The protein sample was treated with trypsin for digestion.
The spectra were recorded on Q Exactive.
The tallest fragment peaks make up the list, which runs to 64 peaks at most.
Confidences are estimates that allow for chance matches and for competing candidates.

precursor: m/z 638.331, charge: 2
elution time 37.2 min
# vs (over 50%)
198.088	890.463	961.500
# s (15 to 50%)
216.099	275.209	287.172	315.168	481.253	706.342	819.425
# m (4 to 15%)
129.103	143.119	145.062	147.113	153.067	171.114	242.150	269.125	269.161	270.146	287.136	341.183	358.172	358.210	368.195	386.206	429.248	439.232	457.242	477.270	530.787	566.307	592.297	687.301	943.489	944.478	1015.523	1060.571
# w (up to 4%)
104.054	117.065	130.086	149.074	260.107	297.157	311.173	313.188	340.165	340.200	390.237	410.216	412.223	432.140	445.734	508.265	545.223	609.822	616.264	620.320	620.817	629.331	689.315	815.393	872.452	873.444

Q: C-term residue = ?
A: Lysine, written K.

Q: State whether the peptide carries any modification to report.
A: No.

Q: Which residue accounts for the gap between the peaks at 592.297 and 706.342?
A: Observed 114.045, residue mass 114.043, matched to asparagine (N).

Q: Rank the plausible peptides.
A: GSAVAALNDSDKK (confidence 0.99)

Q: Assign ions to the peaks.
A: {"y(1)": 147.11, "y(2)": 275.21, "y(3)": 390.24, "y(4)": 477.27, "y(5)": 592.30, "y(6)": 706.34, "y(7)": 819.43, "y(7)^2+": 410.22, "y(8)": 890.46, "y(8)^2+": 445.73, "y(9)": 961.50, "y(9)^2+": 481.25, "y(10)": 1060.57, "y(10)^2+": 530.79, "y(11)^2+": 566.31, "y(12)^2+": 609.82, "b(2)": 145.06, "b(3)": 216.10, "b(4)": 315.17, "b(5)": 386.21, "b(6)": 457.24, "y(1)-H2O": 129.10, "y(1)-NH3": 130.09, "y(6)-NH3": 689.32, "y(8)-H2O": 872.45, "y(8)-NH3": 873.44, "y(9)-H2O": 943.49, "y(9)-NH3": 944.48, "b(3)-H2O": 198.09, "b(4)-H2O": 297.16, "b(5)-H2O": 368.20, "b(6)-H2O": 439.23, "a(2)": 117.07, "a(4)": 287.17, "a(5)": 358.21, "a(6)": 429.25, "precursor-H2O^2+": 629.33, "int(AV-CO)": 143.12, "int(AV)": 171.11, "int(AVA)": 242.15, "int(AVAA)": 313.19, "int(NDSD)": 432.14}

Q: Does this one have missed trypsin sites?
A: 1 altogether: after K12.

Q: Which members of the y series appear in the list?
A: y1, y2, y3, y4, y5, y6, y7, y8, y9, y10, y11 and y12.

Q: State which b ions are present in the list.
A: b2, b3, b4, b5 and b6.